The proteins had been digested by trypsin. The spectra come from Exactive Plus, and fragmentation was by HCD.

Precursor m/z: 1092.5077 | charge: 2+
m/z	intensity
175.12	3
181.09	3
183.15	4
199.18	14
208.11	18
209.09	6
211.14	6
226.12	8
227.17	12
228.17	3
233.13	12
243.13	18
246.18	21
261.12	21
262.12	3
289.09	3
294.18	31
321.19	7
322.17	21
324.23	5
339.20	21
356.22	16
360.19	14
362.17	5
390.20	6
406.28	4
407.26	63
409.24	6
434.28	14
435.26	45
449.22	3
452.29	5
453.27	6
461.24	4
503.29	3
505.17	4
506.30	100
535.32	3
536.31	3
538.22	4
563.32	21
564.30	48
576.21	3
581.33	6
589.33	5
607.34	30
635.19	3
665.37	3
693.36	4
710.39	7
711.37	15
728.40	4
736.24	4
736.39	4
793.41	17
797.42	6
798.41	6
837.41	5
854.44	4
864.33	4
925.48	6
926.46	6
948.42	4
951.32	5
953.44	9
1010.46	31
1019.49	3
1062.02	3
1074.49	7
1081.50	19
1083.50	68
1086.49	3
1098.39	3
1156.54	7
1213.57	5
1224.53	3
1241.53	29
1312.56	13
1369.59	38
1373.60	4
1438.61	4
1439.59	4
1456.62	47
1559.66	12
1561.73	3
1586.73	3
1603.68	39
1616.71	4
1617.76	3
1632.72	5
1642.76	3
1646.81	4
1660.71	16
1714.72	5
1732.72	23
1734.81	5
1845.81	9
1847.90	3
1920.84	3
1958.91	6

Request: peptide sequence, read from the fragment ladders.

With a charge of 2+, the precursor at m/z 1092.5077 amounts to 2183.001 Da as a neutral molecule.

The y series goes from the C-terminus, and its starting value is water plus a proton (19.018):
y2 246.18: +227.16 = a gap that could be K + V
y3 409.24: +163.06 = Y
y4 506.30: +97.06 = P
y5 607.34: +101.04 = T
y6 736.39: +129.05 = E
y7 793.41: +57.02 = G
y8 953.44: +160.03 = C(+57.02)
y9 1010.46: +57.02 = G
y10 1081.50: +71.04 = A
y11 1241.53: +160.03 = C(+57.02)
y12 1312.56: +71.03 = A
y13 1369.59: +57.03 = G
y14 1456.62: +87.03 = S
y15 1603.68: +147.06 = F
y16 1732.72: +129.04 = E
y17 1845.81: +113.09 = L/I
Last y ion to MH+: 338.20 = residues not identified by this step

b ladder (N-terminus first), start = proton (1.007):
b2 226.12: +225.11 = a gap that could be P + Q
b3 339.20: +113.08 = L/I
b4 452.29: +113.09 = L/I
b5 581.33: +129.04 = E
b6 728.40: +147.07 = F

So far the sequence reads [225.11 Da]LLEFSGAC(+57.02)AGC(+57.02)GETPY[227.16 Da], with masses in place of the unread parts. Leu and Ile weigh the same, so both are written L.

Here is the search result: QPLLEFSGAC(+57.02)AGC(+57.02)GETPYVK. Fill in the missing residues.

225.11 = QP (calculated 225.111)
227.16 = VK (calculated 227.163)
Calculated mass 2183.003 Da; observed 2183.001 Da.

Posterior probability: 99%
Ion assignments:
| m/z | ion |
|---|---|
| 506.30 | y4 |
| 1083.50 | parent-18(2+) |
| 564.30 | b5-17 |
| 1456.62 | y14 |
| 435.26 | b4-17 |
| 1603.68 | y15 |
| 1369.59 | y13 |
| 1010.46 | y9 |
| 607.34 | y5 |
| 1241.53 | y11 |
| 1732.72 | y16 |
| 261.12 | internal PY |
| 246.18 | y2 |
| 339.20 | b3 |
| 322.17 | b3-17 |
| 563.32 | b5-18 |
| 1081.50 | y10 |
| 243.13 | internal LE |
| 208.11 | b2-18 |
| 793.41 | y7 |
| 1660.71 | b16-18 |
| 356.22 | internal LLE |
| 711.37 | b6-17 |
| 434.28 | b4-18 |
| 360.19 | internal PYV |
| 1312.56 | y12 |
| 227.17 | internal LL |
| 1559.66 | b15-18 |
| 233.13 | internal PY-28 |
| 1845.81 | y17 |
| 953.44 | y8 |
| 226.12 | b2 |
| 1156.54 | b11-18 |
| 321.19 | b3-18 |
| 710.39 | b6-18 |
| 925.48 | b9-18 |
| 409.24 | y3 |
| 581.33 | b5 |
| 926.46 | b9-17 |
| 453.27 | internal PLLE |
| 209.09 | b2-17 |
| 211.14 | internal PL |
| 797.42 | b7-18 |
| 589.33 | y5-18 |
| 1714.72 | y16-18 |
| 1213.57 | b12-18 |
| 362.17 | internal TPY |
| 452.29 | b4 |
| 324.23 | internal PLL |
| 1373.60 | b13-18 |
| 183.15 | internal PL-28 |
| 1439.59 | y14-17 |
| 728.40 | b6 |
| 1438.61 | y14-18 |
| 854.44 | b8-18 |
| 461.24 | internal TPYV |
| 736.39 | y6 |
| 228.17 | y2-18 |
| 1086.49 | b10-17 |
| 503.29 | internal LLEF |